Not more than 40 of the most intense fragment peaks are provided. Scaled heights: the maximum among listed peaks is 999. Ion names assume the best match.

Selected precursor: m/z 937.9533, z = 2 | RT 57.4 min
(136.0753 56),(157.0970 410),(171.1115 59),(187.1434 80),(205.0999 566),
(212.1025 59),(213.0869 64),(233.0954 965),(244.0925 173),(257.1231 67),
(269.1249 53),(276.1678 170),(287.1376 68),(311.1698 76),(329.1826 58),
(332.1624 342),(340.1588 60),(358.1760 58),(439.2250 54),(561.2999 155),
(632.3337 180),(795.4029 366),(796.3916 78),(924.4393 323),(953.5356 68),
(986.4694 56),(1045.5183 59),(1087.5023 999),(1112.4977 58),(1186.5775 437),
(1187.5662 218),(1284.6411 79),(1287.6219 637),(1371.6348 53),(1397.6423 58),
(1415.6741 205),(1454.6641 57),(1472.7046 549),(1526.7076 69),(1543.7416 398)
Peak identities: 276.1678 y2, 561.2999 y5, 632.3337 y6, 795.4029 y7, 924.4393 y8, 1087.5023 y9, 1186.5775 y10, 1287.6219 y11, 1415.6741 y12, 1472.7046 y13, 1543.7416 y14, 233.0954 b2, 332.1624 b3, 1371.6348 b13, 1397.6423 y12-H2O, 1454.6641 y13-H2O, 1526.7076 y14-NH3, 205.0999 a2, 157.0970 internal GV, 171.1115 internal VA, 257.1231 internal AGQ, 269.1249 internal GQT-H2O, 287.1376 internal GQT, 311.1698 internal QTV-H2O, 329.1826 internal QTV, 136.0753 immonium Y
Peptide call: TMVAGQTVYEYAGVERT
Estimated probability: 99%
Also possible: none found
Elemental formula: C81H127N21O28S
Bond coverage: 13 of 16
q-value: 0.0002
Residues the ladder does not order: T1-M2, V14-E15, R16-T17

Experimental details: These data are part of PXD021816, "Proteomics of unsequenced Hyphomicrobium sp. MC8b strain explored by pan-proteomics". The sample comes from Hyphomicrobium sp. MC8b. Cell pellets lysed in LDS buffer with bead beating; short SDS-PAGE, single gel band in-gel trypsin digestion; nanoLC C18 90-min gradient on Q Exactive HF, Top20 data-dependent HCD, label-free quantification. Conditions of this sample: strain: MC8b; material: cells; medium: mineral minimal medium; time: exponential phase; genome: PRJEB40967. Proteins were proteolysed with trypsin. The spectra were recorded on Q Exactive HF.